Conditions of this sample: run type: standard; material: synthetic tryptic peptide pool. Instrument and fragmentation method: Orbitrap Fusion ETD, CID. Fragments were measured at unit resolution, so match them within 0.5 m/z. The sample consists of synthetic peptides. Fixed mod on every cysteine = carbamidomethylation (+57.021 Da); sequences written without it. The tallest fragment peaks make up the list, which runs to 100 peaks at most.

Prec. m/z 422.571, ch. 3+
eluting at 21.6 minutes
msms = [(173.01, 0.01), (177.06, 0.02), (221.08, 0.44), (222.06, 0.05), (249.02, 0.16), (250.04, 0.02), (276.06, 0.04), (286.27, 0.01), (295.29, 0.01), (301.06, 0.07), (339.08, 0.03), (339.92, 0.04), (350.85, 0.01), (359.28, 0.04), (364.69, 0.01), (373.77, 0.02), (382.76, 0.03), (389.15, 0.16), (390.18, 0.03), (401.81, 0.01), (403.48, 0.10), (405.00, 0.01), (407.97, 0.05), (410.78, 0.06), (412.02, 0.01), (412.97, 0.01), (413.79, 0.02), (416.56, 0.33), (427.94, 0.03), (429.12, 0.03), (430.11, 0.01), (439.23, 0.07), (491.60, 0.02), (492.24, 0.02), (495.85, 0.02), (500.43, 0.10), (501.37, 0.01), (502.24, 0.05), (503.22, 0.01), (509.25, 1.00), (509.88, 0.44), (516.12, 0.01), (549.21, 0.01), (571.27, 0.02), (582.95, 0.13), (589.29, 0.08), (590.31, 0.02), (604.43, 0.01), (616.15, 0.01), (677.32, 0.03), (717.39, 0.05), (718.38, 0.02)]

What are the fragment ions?
221.08 -> a2, 249.02 -> b2, 276.06 -> y2, 339.08 -> b5²⁺, 359.28 -> y6²⁺, 389.15 -> y3, 390.18 -> y3 13C, 416.56 -> parent-H2O³⁺, 439.23 -> b7²⁺, 495.85 -> b8²⁺, 500.43 -> y8-H2O²⁺, 502.24 -> y4, 503.22 -> y4 13C, 509.25 -> y8²⁺, 571.27 -> y5-H2O, 582.95 -> y9²⁺, 589.29 -> y5, 590.31 -> y5 13C, 677.32 -> b5, 717.39 -> y6, 718.38 -> y6 13C

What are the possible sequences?
TFYHKSLLTR
Match confidence: 0.99
Also possible: none

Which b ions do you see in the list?
b2, b5, b7 and b8.

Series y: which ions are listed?
y2, y3, y4, y5, y6, y8 and y9.

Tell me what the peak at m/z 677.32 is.
The peak at m/z 677.32 is the ion b5, which here means the first 5 residues (TFYHK), charge 1+.